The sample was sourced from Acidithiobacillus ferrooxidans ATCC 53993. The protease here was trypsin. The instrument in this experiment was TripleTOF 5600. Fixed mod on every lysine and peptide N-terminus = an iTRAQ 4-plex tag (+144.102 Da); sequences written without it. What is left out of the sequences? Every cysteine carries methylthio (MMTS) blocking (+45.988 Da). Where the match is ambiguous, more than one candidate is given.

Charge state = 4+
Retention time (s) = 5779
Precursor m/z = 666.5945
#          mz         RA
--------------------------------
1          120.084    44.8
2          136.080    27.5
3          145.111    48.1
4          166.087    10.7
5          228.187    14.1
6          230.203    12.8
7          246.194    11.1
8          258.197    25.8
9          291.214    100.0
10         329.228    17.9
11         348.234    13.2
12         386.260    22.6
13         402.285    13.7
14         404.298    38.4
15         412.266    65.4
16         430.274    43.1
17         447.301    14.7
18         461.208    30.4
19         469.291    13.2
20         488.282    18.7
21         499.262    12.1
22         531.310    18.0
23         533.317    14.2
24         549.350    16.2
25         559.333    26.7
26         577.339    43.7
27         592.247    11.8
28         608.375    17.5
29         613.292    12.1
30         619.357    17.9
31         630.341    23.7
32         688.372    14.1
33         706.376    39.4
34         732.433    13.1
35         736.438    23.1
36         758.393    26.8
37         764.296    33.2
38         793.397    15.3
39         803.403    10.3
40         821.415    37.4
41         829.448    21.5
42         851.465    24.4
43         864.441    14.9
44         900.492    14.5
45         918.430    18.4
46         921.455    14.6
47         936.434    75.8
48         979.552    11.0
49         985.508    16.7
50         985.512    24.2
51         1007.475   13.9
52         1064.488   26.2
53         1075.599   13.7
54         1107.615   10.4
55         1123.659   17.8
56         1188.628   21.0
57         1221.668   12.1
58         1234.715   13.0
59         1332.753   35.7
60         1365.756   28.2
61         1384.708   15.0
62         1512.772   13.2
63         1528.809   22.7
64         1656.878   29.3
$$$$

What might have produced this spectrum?
IATFEDDAGAYNQKDAGGFIK (99%)

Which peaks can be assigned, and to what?
291.214 = y1, 936.434 = b7, 412.266 = b3-18, 577.339 = b4, 430.274 = b3, 706.376 = b5, 404.298 = y2, 821.415 = b6, 1656.878 = y13, 1365.756 = y10, 559.333 = b4-18, 1064.488 = b9, 258.197 = b1, 851.465 = y7, 736.438 = y6, 1528.809 = y11, 918.430 = b7-18, 329.228 = b2, 1123.659 = y8, 608.375 = y4, 549.350 = a4, 688.372 = b5-18, 1007.475 = b8, 402.285 = a3, 803.403 = b6-18

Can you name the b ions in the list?
b1, b2, b3, b4, b5, b6, b7, b8 and b9.

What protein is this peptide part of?
Argininosuccinate synthase (argG, A0A2W1KJF1), residues 365 to 385.